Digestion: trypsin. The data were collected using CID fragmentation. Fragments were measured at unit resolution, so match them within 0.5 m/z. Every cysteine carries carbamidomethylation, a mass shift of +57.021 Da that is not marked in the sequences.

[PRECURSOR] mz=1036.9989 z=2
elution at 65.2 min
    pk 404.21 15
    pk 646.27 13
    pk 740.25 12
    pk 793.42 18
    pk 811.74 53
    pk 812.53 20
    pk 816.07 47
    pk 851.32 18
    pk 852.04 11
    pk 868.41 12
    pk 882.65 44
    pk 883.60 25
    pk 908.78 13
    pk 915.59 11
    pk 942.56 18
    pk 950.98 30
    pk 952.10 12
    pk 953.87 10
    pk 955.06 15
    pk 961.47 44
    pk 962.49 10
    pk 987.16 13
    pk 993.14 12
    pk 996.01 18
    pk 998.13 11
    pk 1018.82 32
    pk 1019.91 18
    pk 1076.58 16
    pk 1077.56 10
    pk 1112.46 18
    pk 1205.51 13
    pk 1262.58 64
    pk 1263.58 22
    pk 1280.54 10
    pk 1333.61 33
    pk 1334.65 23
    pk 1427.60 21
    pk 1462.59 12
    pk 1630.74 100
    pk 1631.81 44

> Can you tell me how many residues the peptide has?
20 amino acid residues.

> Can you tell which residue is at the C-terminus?
The residue is lysine (K).

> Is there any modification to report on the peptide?
No, nothing to report.

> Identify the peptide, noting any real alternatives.
ATAQAPAEAGEDPAFLEAWK
Est. probability: 99%

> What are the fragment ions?
404.21 (y3 +AWK), 646.27 (y5 +LE), 793.42 (y6 +F), 961.47 (y8 +PA), 1076.58 (y9 +D), 1205.51 (y10 +E), 1262.58 (y11 +G), 1333.61 (y12 +A), 1462.59 (y13 +E), 1630.74 (y15 +PA), 816.07 (y15²⁺), 915.59 (y17²⁺ +QA), 950.98 (y18²⁺ +A), 740.25 (b8), 868.41 (b10 +AG), 1112.46 (b12 +ED), 1280.54 (b14 +PA), 1427.60 (b15 +F), 851.32 (b10-NH3 or y16²⁺), 962.49 (y8 M+1), 1077.56 (y9 M+1), 1263.58 (y11 M+1), 1334.65 (y12 M+1), 1631.81 (y15 M+1)

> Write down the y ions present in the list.
y3, y5, y6, y8, y9, y10, y11, y12, y13, y15, y17 and y18.

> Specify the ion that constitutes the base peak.
Assignment for m/z 1630.74: y15, i.e. the last 15 residues (PAEAGEDPAFLEAWK), charge 1+.